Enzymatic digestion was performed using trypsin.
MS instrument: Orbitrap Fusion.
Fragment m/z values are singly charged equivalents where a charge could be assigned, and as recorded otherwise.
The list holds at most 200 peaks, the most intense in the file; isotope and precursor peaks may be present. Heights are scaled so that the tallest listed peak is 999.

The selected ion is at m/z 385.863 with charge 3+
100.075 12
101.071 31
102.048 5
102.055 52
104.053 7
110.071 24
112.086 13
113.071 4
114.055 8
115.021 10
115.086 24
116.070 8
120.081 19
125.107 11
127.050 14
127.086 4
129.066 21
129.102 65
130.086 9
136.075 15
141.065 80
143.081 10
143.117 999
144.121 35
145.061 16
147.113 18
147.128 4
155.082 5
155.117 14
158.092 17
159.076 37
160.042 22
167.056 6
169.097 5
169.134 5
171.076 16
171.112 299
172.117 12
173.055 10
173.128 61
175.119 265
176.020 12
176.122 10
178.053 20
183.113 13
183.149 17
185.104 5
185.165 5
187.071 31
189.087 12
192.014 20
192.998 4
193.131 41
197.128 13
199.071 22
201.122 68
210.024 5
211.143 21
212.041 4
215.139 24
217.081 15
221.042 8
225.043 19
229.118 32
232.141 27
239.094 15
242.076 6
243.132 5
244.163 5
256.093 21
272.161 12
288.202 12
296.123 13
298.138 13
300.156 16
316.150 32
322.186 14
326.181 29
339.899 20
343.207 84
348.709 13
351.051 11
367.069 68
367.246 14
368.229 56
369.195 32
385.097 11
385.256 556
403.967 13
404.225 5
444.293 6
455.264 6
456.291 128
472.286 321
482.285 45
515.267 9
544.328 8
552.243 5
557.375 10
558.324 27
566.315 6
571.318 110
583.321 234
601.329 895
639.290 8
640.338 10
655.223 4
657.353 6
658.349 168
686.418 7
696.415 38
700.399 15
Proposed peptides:
#1 ADGSELTLHGR, 99%
Modifications: none; Calculated mass: 1154.5680 Da; Bonds covered: 7 of 10; Neutral mass: 1154.567 Da
Fragment ions: imm(E) = 102.055, imm(H) = 110.071, imm(R-NH3) = 112.086, y1-NH3 = 158.092, a2 = 159.076, y1 = 175.119, y1 isotope = 176.122, y3++ = 185.104, b2 = 187.071, y2 = 232.141, y6++ = 348.709, y3 = 369.195, y7-H2O++ = 404.225, y4 = 482.285, y5 = 583.321, y6 = 696.415